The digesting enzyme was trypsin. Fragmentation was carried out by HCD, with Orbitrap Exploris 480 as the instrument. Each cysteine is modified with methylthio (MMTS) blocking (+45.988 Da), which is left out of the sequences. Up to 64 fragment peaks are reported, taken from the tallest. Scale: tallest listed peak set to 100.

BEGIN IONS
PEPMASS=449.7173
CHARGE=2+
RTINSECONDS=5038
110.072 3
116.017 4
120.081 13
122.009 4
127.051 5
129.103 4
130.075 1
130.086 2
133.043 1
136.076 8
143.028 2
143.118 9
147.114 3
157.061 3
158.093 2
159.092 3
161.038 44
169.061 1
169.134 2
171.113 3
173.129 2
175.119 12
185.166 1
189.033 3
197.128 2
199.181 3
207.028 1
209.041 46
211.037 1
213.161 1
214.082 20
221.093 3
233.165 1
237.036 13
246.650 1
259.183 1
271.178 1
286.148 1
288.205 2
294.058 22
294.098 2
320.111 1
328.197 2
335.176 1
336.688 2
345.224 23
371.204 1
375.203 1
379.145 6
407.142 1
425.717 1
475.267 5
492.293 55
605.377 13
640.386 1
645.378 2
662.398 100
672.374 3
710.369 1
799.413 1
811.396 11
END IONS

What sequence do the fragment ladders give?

At charge 2+, a precursor m/z of 449.7173 gives a neutral mass of 897.420 Da.

The y series goes from the C-terminus, and its starting value is water plus a proton (19.018):
y1 175.119: +156.101 = R
y2 288.205: +113.086 = L/I
y3 345.224: +57.019 = G
y4 492.293: +147.069 = F
y5 605.377: +113.084 = L/I
y6 662.398: +57.021 = G
y7 811.396: +148.998 = C(+45.99)
Final y -> MH+: 87.03 = S

The b-ion series, read from the N-terminus, with a start of 1.007 (one proton):
b2 237.036: +236.029 = a gap, perhaps C(+45.99) + S
b3 294.058: +57.022 = G
b4 407.142: +113.084 = L/I

The peptide matched here is SCGLFGLR; its mass is calculated as 897.420 Da. Caveat: nothing in these steps tells L from I.

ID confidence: 0.99
Assignments: y1 = 175.119 | y2 = 288.205 | y3 = 345.224 | y4 = 492.293 | y4^2 = 246.650 | y5 = 605.377 | y6 = 662.398 | y7 = 811.396 | b2 = 237.036 | b3 = 294.058 | b4 = 407.142 | y1-NH3 = 158.093 | y2-NH3 = 271.178 | y3-NH3 = 328.197 | y4-NH3 = 475.267 | y6-NH3 = 645.378 | a2 = 209.041 | a4 = 379.145 | GL-CO internal = 143.118 | GL internal = 171.113 | CG internal = 207.028 | CGL internal = 320.111 | GLFG internal = 375.203 | imm F = 120.081